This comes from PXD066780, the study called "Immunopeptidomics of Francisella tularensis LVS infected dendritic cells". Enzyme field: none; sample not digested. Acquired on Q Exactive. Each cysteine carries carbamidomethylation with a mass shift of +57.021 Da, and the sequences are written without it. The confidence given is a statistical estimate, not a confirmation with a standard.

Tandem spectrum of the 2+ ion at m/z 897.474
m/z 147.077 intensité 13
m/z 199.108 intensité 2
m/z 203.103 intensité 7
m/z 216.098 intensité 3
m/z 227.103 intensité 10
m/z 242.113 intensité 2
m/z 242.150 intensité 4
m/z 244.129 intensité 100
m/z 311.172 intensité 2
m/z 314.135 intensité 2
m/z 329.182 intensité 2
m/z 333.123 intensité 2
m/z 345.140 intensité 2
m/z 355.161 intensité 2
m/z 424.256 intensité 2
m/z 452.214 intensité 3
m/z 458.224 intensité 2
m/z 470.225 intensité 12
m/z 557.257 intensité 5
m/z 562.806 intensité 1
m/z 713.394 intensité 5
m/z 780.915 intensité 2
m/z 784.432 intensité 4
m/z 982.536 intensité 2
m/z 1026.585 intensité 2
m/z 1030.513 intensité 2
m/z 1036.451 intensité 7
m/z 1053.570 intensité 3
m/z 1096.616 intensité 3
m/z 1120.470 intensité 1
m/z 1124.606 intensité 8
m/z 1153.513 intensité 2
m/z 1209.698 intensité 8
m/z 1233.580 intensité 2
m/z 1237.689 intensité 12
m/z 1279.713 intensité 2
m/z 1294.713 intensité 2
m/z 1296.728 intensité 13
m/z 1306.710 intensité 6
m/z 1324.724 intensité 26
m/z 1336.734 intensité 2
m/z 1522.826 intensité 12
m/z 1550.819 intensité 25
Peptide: SQELVRAPTAALSPEPQ
Certainty: 99%
Alternatives: none close
Modifications: none; Matched intensity: 87%; Backbone bonds with an ion: 12 of 16; Stretches of unproven order: S1-Q2, V5-R6, P8-T9, P14-E15
Matched peaks: 147.08 -> y1, 199.11 -> internal PT, 216.10 -> b2, 227.10 -> y2-NH3, 244.13 -> y2, 314.14 -> internal SPE, 345.14 -> b3, 355.16 -> y3-H2O, 452.21 -> y4-H2O, 458.22 -> b4, 470.23 -> y4, 557.26 -> y5, 562.81 -> b11++, 713.39 -> b6, 784.43 -> b7, 982.54 -> b9, 1053.57 -> b10, 1096.62 -> a11, 1124.61 -> b11, 1209.70 -> a12, 1237.69 -> b12, 1296.73 -> a13, 1306.71 -> b13-H2O, 1324.72 -> b13, 1336.73 -> y13, 1522.83 -> a15, 1550.82 -> b15